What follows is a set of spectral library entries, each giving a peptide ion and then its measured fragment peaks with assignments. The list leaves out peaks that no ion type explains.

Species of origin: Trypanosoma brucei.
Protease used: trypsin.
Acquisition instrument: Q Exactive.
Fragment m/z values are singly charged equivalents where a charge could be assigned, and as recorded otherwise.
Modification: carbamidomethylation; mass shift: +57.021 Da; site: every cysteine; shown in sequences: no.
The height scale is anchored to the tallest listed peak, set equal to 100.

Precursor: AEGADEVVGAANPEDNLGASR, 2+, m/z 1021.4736
m/z 175.119 I 5 y1
m/z 245.076 I 3 int. DE
m/z 258.111 I 3 b3
m/z 262.151 I 4 y2
m/z 344.144 I 8 int. DEV
m/z 373.137 I 7 int. EGAD
m/z 390.209 I 6 y4
m/z 426.158 I 3 b5-H2O
m/z 444.174 I 4 b5
m/z 617.339 I 13 y6
m/z 654.275 I 8 b7-H2O
m/z 672.284 I 24 b7
m/z 732.365 I 6 y7
m/z 958.458 I 51 y9
m/z 1072.492 I 39 y10
m/z 1143.536 I 34 y11
m/z 1214.559 I 9 y12
m/z 1271.594 I 100 y13
m/z 1370.661 I 49 y14
Assignment confidence: 95%

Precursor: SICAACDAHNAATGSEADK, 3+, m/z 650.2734
m/z 102.056 I 4 immonium E
m/z 110.072 I 15 immonium H
m/z 129.102 I 47 y1-H2O
m/z 130.086 I 9 y1-NH3
m/z 133.043 I 27 immonium C(cam)
m/z 147.113 I 23 y1
m/z 173.129 I 100 a2
m/z 201.123 I 19 b2
m/z 204.080 I 15 int. CA-CO
m/z 232.075 I 12 int. CA
m/z 262.140 I 11 y2
m/z 303.112 I 10 int. CAA
m/z 333.178 I 7 y3
m/z 347.099 I 5 int. ACD
m/z 361.154 I 3 b3
m/z 606.270 I 10 y6
m/z 707.318 I 10 y7
m/z 778.356 I 10 y8
m/z 794.841 I 20 y16(2+)
m/z 849.393 I 8 y9
m/z 866.333 I 3 y17-NH3(2+)
m/z 963.433 I 16 y10
m/z 1100.499 I 9 y11
m/z 1286.540 I 2 y13
m/z 1446.588 I 16 y14
m/z 1517.629 I 32 y15
m/z 1748.700 I 43 y17
Assignment confidence: 99%

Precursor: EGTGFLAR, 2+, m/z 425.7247
m/z 102.056 I 14 a1
m/z 120.081 I 80 immonium F
m/z 157.134 I 7 int. LA-CO
m/z 158.092 I 8 y1-NH3
m/z 159.077 I 11 a2
m/z 169.061 I 15 b2-H2O
m/z 175.119 I 54 y1
m/z 185.129 I 5 int. LA
m/z 187.072 I 9 b2
m/z 216.099 I 5 int. GTG
m/z 229.130 I 9 y2-NH3
m/z 246.156 I 59 y2
m/z 270.109 I 14 b3-H2O
m/z 327.130 I 19 b4-H2O
m/z 342.214 I 6 y3-NH3
m/z 359.241 I 100 y3
m/z 506.310 I 59 y4
m/z 563.331 I 70 y5
m/z 664.379 I 16 y6
m/z 703.391 I 12 y7-H2O
m/z 721.401 I 12 y7
Assignment confidence: 99%

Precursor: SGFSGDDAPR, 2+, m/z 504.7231
m/z 117.066 I 4 a2
m/z 120.081 I 100 immonium F
m/z 145.061 I 7 b2
m/z 175.119 I 17 y1
m/z 207.113 I 5 int. FS-CO
m/z 235.108 I 4 int. FS
m/z 255.146 I 6 y2-NH3
m/z 272.172 I 4 y2
m/z 292.129 I 5 b3
m/z 343.209 I 20 y3
m/z 458.236 I 15 y4
m/z 573.264 I 6 y5
m/z 630.284 I 29 y6
m/z 717.316 I 66 y7
m/z 864.384 I 6 y8
Assignment confidence: 99%

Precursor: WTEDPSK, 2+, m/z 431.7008
m/z 102.055 I 6 immonium E
m/z 129.102 I 76 y1-H2O
m/z 130.086 I 20 y1-NH3
m/z 147.113 I 34 y1
m/z 159.092 I 66 immonium W
m/z 215.102 I 8 y4-NH3(2+)
m/z 216.132 I 5 y2-H2O
m/z 234.145 I 15 y2
m/z 313.187 I 11 y3-H2O
m/z 331.198 I 100 y3
m/z 446.227 I 12 y4
m/z 575.266 I 13 y5
m/z 676.316 I 39 y6
Assignment confidence: 99%

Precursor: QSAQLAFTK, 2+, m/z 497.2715
m/z 101.072 I 36 a1
m/z 120.081 I 57 immonium F
m/z 129.103 I 100 y1-H2O
m/z 130.087 I 50 y1-NH3
m/z 147.113 I 85 y1
m/z 188.103 I 12 a2
m/z 198.088 I 18 b2-H2O
m/z 199.072 I 18 b2-NH3
m/z 200.103 I 32 int. AQ
m/z 216.099 I 15 b2
m/z 230.150 I 24 y2-H2O
m/z 248.161 I 92 y2
m/z 269.125 I 12 b3-H2O
m/z 270.109 I 23 b3-NH3
m/z 287.135 I 34 b3
m/z 395.232 I 60 y3
m/z 397.183 I 22 b4-H2O
m/z 398.168 I 40 b4-NH3
m/z 466.268 I 75 y4
m/z 510.269 I 27 b5-H2O
m/z 511.252 I 16 b5-NH3
m/z 579.353 I 67 y5
m/z 581.304 I 63 b6-H2O
m/z 689.400 I 18 y6-H2O
m/z 690.384 I 54 y6-NH3
m/z 707.411 I 18 y6
m/z 728.375 I 31 b7-H2O
m/z 778.447 I 39 y7
m/z 865.478 I 24 y8
Assignment confidence: 99%